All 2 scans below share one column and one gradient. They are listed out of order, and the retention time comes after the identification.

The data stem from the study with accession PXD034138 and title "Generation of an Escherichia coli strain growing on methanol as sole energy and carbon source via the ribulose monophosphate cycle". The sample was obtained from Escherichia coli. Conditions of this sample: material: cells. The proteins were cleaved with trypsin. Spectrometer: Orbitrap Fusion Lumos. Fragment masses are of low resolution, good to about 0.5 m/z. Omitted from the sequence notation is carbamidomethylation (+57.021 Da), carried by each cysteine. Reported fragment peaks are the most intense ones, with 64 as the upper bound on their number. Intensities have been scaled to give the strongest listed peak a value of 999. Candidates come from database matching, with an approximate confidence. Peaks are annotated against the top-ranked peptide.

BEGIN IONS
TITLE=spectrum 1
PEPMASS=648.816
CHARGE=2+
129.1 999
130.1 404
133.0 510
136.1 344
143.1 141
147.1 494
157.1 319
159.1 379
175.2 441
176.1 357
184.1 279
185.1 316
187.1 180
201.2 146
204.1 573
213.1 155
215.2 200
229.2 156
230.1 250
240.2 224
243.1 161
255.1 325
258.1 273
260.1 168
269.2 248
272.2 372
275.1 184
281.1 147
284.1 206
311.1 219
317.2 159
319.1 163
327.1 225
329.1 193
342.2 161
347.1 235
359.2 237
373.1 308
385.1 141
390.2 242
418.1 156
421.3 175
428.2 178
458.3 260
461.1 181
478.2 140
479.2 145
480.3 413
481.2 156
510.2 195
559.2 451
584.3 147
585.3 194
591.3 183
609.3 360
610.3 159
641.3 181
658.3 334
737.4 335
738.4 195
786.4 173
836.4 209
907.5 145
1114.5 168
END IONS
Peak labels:
* 147.1 = y1 +K
* 260.1 = y2 +I
* 317.2 = y3 +G
* 480.3 = y4 +Y
* 609.3 = y5 +E
* 737.4 = y6 +K
* 836.4 = y7 +V
* 907.5 = y8 +A
* 204.1 = b1 +(+43.01)-C
* 275.1 = b2 +A
* 390.2 = b3 +D
* 461.1 = b4 +A
* 129.1 = y1-H2O
* 591.3 = y5-H2O
* 136.1 = imm Y
* 481.2 = y4 isotope
* 610.3 = y5 isotope
* 738.4 = y6 isotope
Peptide: (+43.01)-CADAVKEYGIK (probable, 90%)
Eluted at 63.7 min

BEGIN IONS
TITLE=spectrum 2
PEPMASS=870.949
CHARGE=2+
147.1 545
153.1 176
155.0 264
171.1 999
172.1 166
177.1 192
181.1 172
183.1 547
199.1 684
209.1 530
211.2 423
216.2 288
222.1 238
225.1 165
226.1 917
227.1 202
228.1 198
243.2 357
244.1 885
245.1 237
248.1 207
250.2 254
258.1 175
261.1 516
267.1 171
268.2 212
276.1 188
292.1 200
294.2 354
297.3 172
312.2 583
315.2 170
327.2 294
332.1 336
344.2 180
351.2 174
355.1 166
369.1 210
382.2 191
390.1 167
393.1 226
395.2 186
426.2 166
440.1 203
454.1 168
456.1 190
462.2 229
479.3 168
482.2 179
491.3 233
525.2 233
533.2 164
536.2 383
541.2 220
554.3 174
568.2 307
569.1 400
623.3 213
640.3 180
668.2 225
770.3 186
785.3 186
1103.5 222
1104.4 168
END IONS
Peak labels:
* 147.1 = y1 +K
* 261.1 = y2 +N
* 332.1 = y3 +A
* 479.3 = y4 +F
* 536.2 = y5 +G
* 623.3 = y6 +S
* 199.1 = b2 +TP
* 312.2 = b3 +I
* 243.2 = y2-H2O
* 244.1 = y2-NH3
* 181.1 = b2-H2O
* 294.2 = b3-H2O
* 395.2 = b4-H2O
* 785.3 = b7-NH3
* 171.1 = a2
Peptide: TPITNKFTNTSGFANK (confident, 99%)
Eluted at 70.8 min